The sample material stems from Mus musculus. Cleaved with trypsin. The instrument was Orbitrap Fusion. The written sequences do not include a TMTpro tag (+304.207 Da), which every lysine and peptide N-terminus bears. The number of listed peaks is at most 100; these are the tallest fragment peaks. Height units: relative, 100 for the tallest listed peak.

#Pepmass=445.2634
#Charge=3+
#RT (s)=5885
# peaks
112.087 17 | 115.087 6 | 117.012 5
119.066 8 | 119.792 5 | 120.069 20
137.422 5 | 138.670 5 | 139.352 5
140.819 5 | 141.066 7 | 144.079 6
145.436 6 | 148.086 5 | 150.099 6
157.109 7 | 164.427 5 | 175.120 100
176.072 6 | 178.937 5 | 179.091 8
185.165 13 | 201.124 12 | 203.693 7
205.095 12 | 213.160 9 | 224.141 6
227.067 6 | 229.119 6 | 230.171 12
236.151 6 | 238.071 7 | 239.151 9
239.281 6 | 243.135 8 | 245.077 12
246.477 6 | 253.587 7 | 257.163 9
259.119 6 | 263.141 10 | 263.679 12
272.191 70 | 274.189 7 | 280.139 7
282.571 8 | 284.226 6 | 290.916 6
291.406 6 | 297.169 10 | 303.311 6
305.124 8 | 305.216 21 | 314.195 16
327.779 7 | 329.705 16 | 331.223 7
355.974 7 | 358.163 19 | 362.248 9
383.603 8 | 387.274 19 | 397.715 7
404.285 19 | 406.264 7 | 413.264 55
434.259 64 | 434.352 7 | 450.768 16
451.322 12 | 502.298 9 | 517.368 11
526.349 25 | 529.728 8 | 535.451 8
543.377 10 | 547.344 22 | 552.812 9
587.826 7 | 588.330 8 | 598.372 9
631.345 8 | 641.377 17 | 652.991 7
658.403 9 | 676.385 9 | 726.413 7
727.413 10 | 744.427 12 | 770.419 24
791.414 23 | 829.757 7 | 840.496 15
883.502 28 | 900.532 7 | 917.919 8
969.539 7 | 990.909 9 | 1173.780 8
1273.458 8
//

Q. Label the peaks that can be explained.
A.
y1 +R	175.120
y2 +R	331.223
y4 +LV	543.377
y4++	272.191
y5 +D	658.403
y5++	329.705
y7 +LE	900.532
y7++	450.768
b1 +E	434.259
b2 +L	547.344
b3 +E	676.385
b4 +D	791.414
y1-H2O	157.109
y2-NH3	314.195
y3-NH3	413.264
y4-NH3	526.349
y4-NH3++	263.679
y5-NH3	641.377
y6-NH3	770.419
y7-NH3	883.502
a1	406.264
int LV-CO	185.165
int DL-CO	201.124
int LV	213.160
int ED-H2O	227.067
int DL	229.119
int LE	243.135
int ED	245.077
int LED	358.163
R-NH3 immonium	112.087
tag ion	305.216

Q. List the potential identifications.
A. {"ELEDLVRR": "very high, 99%"}

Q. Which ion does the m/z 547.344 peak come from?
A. m/z 547.344 is b2: the first 2 residues (EL), charge 1+.

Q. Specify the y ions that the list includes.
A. y1, y2, y4, y5 and y7.